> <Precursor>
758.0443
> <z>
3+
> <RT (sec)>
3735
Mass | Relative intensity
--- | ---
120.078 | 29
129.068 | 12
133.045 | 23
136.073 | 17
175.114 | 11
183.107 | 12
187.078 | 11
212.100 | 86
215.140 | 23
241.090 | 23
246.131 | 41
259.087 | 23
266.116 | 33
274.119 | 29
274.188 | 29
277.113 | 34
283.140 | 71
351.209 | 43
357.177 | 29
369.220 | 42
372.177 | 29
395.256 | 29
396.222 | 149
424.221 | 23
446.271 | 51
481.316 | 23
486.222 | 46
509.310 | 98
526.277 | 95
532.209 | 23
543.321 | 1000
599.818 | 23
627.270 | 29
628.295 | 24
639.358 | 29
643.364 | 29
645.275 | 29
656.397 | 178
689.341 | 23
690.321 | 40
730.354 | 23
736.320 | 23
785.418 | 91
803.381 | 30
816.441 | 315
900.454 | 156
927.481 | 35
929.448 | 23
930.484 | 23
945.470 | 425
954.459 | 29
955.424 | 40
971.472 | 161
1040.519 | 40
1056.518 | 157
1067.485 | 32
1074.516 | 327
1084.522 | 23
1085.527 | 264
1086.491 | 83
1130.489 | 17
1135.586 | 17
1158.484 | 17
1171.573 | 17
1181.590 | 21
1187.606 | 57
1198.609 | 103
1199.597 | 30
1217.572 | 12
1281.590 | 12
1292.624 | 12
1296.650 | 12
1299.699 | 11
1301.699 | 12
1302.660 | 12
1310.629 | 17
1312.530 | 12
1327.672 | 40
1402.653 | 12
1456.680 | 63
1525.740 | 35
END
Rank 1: NPAIIFEDANLEEC[+57.0215]IPATVR [secure, 99%]
Modifications: carbamidomethylation on C14 | Elemental formula: C99H158N26O33S | Matched intensity: 81%
Assigned peaks: F immonium 120.078, C(cam) immonium 133.045, y1 175.114, b2 212.100, internal C[+57.0215]I-CO 246.131, internal EE 259.087, b3-NH3 266.116, internal C[+57.0215]I 274.119, y2 274.188, internal FE 277.113, b3 283.140, internal NLE 357.177, internal LEE 372.177, b4 396.222, y4 446.271, a5 481.316, internal NLEE 486.222, b5 509.310, internal LEEC[+57.0215] 532.209, y5 543.321, b6-NH3 639.358, b6 656.397, b7 785.418, y7 816.441, b8 900.454, y8-H2O 927.481, y8 945.470, b9-NH3 954.459, b9 971.472, y9-H2O 1056.518, b10-H2O 1067.485, y9 1074.516, b10 1085.527, b11-NH3 1181.590, y10 1187.606, b11 1198.609, b11 13C 1199.597, b12-NH3 1310.629, b12 1327.672, b13 1456.680

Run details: Enzyme used for proteolysis: trypsin.